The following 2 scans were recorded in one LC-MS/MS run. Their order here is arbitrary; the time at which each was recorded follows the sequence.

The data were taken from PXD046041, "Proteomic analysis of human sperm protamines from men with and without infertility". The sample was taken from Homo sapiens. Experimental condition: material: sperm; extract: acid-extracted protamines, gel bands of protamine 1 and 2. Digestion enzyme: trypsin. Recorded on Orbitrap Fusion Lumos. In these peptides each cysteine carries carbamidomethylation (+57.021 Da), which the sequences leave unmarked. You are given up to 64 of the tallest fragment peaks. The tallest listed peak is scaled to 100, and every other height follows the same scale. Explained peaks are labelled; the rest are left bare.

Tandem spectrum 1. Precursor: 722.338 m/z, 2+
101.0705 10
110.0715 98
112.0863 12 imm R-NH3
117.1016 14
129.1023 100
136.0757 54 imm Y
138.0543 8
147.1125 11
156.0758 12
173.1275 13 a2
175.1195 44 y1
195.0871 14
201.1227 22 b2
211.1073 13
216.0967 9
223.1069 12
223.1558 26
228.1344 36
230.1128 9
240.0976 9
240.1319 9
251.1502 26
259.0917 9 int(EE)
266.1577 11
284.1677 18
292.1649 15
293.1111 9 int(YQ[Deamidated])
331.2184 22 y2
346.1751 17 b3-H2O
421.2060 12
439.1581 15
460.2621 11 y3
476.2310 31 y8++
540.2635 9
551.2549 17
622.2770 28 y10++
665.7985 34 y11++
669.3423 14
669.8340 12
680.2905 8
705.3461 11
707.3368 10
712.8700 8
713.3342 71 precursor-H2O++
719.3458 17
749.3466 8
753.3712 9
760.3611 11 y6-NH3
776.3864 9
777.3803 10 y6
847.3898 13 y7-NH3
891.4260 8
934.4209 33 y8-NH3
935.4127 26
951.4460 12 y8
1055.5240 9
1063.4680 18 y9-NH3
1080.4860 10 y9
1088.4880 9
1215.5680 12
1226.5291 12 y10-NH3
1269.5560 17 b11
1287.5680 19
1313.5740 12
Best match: ISYQ[Deamidated]SSSTEERR
Reliability: 0.99
Retention time: 12.2 min

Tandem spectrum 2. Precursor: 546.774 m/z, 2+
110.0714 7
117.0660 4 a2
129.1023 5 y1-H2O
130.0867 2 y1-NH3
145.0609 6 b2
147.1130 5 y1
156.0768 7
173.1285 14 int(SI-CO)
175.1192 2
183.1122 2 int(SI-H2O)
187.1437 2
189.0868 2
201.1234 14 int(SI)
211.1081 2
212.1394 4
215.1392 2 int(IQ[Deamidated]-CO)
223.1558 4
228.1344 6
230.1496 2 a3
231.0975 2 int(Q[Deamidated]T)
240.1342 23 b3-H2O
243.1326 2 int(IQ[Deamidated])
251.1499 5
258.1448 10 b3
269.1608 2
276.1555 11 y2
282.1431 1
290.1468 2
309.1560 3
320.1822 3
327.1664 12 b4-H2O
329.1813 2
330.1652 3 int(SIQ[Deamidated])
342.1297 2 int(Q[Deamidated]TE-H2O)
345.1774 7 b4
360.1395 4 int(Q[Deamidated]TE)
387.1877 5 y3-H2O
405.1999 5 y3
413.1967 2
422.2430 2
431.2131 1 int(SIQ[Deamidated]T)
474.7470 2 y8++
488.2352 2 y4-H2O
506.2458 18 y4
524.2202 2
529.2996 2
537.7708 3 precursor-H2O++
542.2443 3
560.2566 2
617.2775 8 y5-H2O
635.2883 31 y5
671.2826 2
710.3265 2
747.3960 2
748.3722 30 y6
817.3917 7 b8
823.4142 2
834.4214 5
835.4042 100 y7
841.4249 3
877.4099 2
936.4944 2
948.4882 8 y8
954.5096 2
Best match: GSISIQ[Deamidated]TEEK
Reliability: 0.99
Retention time: 14.9 min